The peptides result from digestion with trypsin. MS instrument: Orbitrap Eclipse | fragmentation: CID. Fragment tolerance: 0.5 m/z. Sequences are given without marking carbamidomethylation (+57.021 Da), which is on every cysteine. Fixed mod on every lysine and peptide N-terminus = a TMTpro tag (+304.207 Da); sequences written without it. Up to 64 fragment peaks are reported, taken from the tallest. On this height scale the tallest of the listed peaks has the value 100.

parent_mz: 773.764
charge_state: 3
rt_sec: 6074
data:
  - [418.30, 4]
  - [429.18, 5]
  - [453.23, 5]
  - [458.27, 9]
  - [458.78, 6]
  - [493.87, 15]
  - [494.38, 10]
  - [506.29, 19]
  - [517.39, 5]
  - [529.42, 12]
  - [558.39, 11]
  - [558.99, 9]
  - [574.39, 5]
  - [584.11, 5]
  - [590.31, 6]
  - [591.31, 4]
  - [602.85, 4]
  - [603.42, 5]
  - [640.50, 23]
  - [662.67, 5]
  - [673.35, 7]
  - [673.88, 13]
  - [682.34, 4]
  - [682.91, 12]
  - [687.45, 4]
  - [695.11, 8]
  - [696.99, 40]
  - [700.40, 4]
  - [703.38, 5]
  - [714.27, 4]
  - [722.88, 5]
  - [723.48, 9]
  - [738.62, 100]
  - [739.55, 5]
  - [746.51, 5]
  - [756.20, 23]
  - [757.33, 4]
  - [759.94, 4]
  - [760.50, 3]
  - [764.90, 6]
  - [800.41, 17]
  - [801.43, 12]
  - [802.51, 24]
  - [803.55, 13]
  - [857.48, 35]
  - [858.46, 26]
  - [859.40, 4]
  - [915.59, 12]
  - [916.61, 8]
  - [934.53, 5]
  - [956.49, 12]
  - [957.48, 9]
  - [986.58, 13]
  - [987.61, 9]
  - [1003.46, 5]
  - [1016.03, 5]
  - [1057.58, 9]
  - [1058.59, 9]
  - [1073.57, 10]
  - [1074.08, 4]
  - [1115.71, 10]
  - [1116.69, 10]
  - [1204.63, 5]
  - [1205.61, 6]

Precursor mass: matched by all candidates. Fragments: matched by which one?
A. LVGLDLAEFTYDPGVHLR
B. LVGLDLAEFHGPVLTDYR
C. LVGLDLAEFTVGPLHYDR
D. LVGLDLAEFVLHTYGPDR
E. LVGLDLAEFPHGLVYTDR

C, sequence LVGLDLAEFTVGPLHYDR. Per candidate, the matched b and y ions number 14 for A, 16 for B, 22 for C, 15 for D and 14 for E.

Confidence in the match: 0.99
Identified fragments:
m/z 418.30: b1
m/z 429.18: y7²⁺
m/z 453.23: y3
m/z 458.27: b6²⁺
m/z 517.39: b2
m/z 529.42: y9²⁺
m/z 558.39: b8²⁺
m/z 574.39: b3
m/z 590.31: y4
m/z 602.85: y10²⁺
m/z 673.35: b10-H2O²⁺
m/z 687.45: b4
m/z 703.38: y5
m/z 760.50: b12²⁺
m/z 800.41: y6
m/z 802.51: b5
m/z 803.55: b5 iso1
m/z 857.48: y7
m/z 915.59: b6
m/z 916.61: b6 iso1
m/z 956.49: y8
m/z 957.48: y8 iso1
m/z 986.58: b7
m/z 987.61: b7 iso1
m/z 1057.58: y9
m/z 1073.57: b17²⁺
m/z 1115.71: b8
m/z 1204.63: y10